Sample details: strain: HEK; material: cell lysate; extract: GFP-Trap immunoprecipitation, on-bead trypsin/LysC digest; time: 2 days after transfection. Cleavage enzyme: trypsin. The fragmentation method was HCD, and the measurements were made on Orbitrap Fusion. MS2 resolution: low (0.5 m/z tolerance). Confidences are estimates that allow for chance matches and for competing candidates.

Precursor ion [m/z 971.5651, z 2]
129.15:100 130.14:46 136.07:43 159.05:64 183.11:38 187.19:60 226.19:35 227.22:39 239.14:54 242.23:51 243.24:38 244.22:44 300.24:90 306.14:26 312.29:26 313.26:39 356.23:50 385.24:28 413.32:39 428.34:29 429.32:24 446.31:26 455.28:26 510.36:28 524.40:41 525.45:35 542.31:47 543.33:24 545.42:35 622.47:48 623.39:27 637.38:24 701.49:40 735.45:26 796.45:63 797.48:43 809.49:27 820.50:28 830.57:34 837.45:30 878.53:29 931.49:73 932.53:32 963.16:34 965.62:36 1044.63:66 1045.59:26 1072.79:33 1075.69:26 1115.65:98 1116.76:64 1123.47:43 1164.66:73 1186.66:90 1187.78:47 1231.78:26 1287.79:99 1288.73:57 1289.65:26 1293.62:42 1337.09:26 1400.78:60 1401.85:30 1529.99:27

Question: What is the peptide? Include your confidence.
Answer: SVLLELTAALTEGVVNGKK (0.99)

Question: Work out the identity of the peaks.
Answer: y4 446.31, y5 545.42, y7 701.49, y8 830.57, y9 931.49, y10 1044.63, y11 1115.65, y12 1186.66, y13 1287.79, y14 1400.78, y15 1529.99, y17^2+ 878.53, b2 187.19, b3 300.24, b4 413.32, b5 542.31, y1-H2O 129.15, y4-H2O 428.34, b5-H2O 524.40, b6-H2O 637.38, b8-H2O 809.49, a2 159.05, a4 385.24, y9 iso1 932.53, y10 iso1 1045.59, y11 iso1 1116.76, y12 iso1 1187.78, y13 iso1 1288.73, y14 iso1 1401.85

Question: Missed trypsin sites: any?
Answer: 1, located after K18.

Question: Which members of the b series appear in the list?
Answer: b2, b3, b4 and b5.

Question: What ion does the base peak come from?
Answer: Identity of m/z 129.15: y1-H2O - the last residue (K), charge 1+ after loss of water.